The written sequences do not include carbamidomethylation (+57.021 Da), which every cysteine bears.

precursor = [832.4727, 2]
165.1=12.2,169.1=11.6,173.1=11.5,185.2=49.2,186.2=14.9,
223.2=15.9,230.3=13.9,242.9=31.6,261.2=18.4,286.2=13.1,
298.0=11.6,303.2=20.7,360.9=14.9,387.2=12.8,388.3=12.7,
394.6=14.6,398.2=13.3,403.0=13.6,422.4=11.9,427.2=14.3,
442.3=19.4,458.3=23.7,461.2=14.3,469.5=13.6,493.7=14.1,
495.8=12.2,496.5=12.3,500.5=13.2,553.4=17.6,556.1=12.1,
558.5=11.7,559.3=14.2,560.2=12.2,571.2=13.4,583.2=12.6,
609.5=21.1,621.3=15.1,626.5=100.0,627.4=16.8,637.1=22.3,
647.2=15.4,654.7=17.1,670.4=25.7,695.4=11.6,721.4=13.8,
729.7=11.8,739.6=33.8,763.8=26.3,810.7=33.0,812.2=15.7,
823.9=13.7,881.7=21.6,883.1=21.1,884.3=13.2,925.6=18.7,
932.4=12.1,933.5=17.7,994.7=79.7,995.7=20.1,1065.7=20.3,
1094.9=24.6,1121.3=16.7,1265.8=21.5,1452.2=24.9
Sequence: LVGEGDVLAALPSGPLR
ID confidence: secure
Modified residues: none
Formula: C74H126N20O23
Precursor error: +0.2 ppm
Bonds covered: 7 of 16
From protein: Translocation/assembly module TamB (DR_1462, Q9RUC7)
Location: 1159-1175
Protein's organism: Deinococcus radiodurans
Stretches of unproven order: L1-E4, G5-V7, P12-S13, G14-R17
Peak identities:
165.1=12.2 <?>,169.1=11.6 <?>,173.1=11.5 <?>,185.2=49.2 <a2>,186.2=14.9 <?>,
223.2=15.9 <?>,230.3=13.9 <?>,242.9=31.6 <?>,261.2=18.4 <?>,286.2=13.1 <?>,
298.0=11.6 <?>,303.2=20.7 <?>,360.9=14.9 <?>,387.2=12.8 <?>,388.3=12.7 <?>,
394.6=14.6 <?>,398.2=13.3 <?>,403.0=13.6 <?>,422.4=11.9 <?>,427.2=14.3 <?>,
442.3=19.4 <y4>,458.3=23.7 <?>,461.2=14.3 <?>,469.5=13.6 <?>,493.7=14.1 <?>,
495.8=12.2 <?>,496.5=12.3 <?>,500.5=13.2 <?>,553.4=17.6 <b6-H2O>,556.1=12.1 <?>,
558.5=11.7 <?>,559.3=14.2 <?>,560.2=12.2 <?>,571.2=13.4 <?>,583.2=12.6 <?>,
609.5=21.1 <y6-NH3>,621.3=15.1 <?>,626.5=100.0 <y6>,627.4=16.8 <y6+i>,637.1=22.3 <?>,
647.2=15.4 <?>,654.7=17.1 <?>,670.4=25.7 <b7>,695.4=11.6 <?>,721.4=13.8 <?>,
729.7=11.8 <?>,739.6=33.8 <y7>,763.8=26.3 <?>,810.7=33.0 <y8>,812.2=15.7 <?>,
823.9=13.7 <?>,881.7=21.6 <y9>,883.1=21.1 <?>,884.3=13.2 <?>,925.6=18.7 <b10>,
932.4=12.1 <?>,933.5=17.7 <?>,994.7=79.7 <y10>,995.7=20.1 <y10+i>,1065.7=20.3 <?>,
1094.9=24.6 <?>,1121.3=16.7 <?>,1265.8=21.5 <y13>,1452.2=24.9 <?>

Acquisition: Cleavage enzyme: trypsin. Fragmentation used: HCD. The fragment scans are low resolution (about ±0.5 m/z).